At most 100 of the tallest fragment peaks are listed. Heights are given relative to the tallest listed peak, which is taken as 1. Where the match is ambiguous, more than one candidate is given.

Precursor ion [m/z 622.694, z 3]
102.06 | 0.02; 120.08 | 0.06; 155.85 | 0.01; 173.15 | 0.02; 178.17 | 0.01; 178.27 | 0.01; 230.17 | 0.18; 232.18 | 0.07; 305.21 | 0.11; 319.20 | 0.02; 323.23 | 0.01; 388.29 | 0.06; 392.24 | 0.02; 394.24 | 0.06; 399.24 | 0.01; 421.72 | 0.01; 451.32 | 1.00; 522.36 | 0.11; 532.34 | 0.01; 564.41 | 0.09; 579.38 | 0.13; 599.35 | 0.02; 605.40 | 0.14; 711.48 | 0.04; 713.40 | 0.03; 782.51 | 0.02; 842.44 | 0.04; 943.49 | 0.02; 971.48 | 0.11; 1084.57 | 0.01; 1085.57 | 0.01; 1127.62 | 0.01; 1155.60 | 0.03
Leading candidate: RIESLNEEIAFLK[+304.2071], almost certain
Mods: a TMTpro tag on K13
Bonds covered: 9 of 12
Source protein: Desmin (Des, P31001)
Location: 227-239
Order taken from the database: R1-E3, S4-L5
Peak annotations: y1 = 451.32 | tag ion = 305.21 | b8 = 971.48 | y2 = 564.41 | immonium F = 120.08 | y3 = 711.48 | b7 = 842.44 | b10 = 1155.60 | b6 = 713.40 | y4 = 782.51 | b5 = 599.35 | immonium E = 102.06 | a8 = 943.49 | a10 = 1127.62 | b9 iso1 = 1085.57 | b9 = 1084.57 | b3 = 399.24 | b7^2 = 421.72

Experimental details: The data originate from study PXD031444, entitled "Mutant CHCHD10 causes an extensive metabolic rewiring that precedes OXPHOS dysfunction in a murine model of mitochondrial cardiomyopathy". Origin (species): Mus musculus. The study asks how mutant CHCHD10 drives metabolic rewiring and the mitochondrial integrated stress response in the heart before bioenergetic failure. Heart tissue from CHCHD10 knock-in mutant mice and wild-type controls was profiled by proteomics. Sample conditions: material: heart. Digest: trypsin. Mass spectrometer: Orbitrap Fusion Lumos. Fragmentation method: HCD.